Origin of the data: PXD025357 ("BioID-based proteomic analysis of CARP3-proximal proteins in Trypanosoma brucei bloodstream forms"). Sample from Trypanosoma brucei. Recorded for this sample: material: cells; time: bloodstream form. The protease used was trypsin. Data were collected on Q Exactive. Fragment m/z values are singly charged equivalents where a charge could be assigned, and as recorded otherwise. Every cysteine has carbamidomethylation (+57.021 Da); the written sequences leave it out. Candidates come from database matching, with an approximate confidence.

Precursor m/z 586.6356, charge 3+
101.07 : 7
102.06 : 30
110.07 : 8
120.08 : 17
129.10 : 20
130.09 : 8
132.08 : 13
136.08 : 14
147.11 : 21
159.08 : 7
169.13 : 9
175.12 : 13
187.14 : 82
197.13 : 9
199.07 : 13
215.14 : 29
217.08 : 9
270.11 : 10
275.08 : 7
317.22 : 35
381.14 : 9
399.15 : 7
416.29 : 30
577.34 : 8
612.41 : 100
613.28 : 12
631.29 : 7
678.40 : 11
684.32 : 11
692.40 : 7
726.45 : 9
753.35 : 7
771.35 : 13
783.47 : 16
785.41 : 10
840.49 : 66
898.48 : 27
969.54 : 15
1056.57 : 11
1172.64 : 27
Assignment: TLEGTEASEGGNPVVGLK [0.99]
Modified residues: none; Chemical formula: C74H124N20O29; Calculated mass: 1756.8843 Da; Precursor mass error: +0.4 ppm; Matched intensity: 72%; Backbone bonds with an ion: 11 of 17
Ions assigned: immonium E at 102.06 | y_1-H2O at 129.10 | y_1-NH3 at 130.09 | y_1 at 147.11 | int. GT at 159.08 | a_2 at 187.14 | b_2-H2O at 197.13 | int. SE-H2O at 199.07 | b_2 at 215.14 | int. SE at 217.08 | y_3 at 317.22 | y_4 at 416.29 | y_6 at 612.41 | b_6-H2O at 613.28 | b_6 at 631.29 | b_7-H2O at 684.32 | y_7 at 726.45 | b_8-H2O at 771.35 | y_8 at 783.47 | y_9 at 840.49 | y_10 at 969.54 | y_11 at 1056.57